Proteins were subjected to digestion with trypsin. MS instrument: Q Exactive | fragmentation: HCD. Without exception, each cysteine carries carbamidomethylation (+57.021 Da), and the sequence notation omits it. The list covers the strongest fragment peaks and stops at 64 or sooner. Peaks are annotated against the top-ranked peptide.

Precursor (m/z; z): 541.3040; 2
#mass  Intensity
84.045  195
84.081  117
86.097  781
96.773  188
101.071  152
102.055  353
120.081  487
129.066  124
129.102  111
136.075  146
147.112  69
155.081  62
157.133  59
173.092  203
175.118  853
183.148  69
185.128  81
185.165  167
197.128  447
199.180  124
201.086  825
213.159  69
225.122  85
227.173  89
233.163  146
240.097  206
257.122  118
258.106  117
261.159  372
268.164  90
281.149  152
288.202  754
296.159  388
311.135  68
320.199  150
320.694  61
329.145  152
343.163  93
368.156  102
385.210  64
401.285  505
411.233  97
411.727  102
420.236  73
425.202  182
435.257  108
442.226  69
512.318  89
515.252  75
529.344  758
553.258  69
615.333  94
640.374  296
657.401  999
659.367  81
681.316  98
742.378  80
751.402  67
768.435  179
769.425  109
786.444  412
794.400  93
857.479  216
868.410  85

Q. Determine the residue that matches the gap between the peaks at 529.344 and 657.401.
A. The step is 128.057; glutamine (Q) has residue mass 128.059 and matches it.

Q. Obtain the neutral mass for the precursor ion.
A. The value is 1080.593 Da, the product of (m/z − 1.00728) and 2.

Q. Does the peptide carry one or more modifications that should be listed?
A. Yes, record cyclisation to pyroglutamate on the N-terminus.

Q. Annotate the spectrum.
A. 175.118 y1, 288.202 y2, 401.285 y3, 529.344 y4, 657.401 y5, 786.444 y6, 857.479 y7, 225.122 b2, 296.159 b3, 425.202 b4, 553.258 b5, 681.316 b6, 794.400 b7, 512.318 y4-NH3, 640.374 y5-NH3, 320.694 y5-NH3++, 768.435 y6-H2O, 385.210 y6-NH3++, 420.236 y7-H2O++, 84.045 a1, 197.128 a2, 268.164 a3, 157.133 int IA-CO, 173.092 int AE-CO, 185.128 int IA, 199.180 int LL-CO, 201.086 int AE, 227.173 int LL, 240.097 int EQ-H2O, 257.122 int QQ, 258.106 int EQ, 311.135 int AEQ-H2O, 329.145 int AEQ, 442.226 int IAEQ, 86.097 immonium L/I, 101.071 immonium Q, 102.055 immonium E

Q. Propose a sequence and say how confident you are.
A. [Gln->pyro-Glu]-QIAEQQLLR (prob. 99%)

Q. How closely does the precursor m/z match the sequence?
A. Since the calculated m/z is 541.3037, the error works out to +0.6 ppm.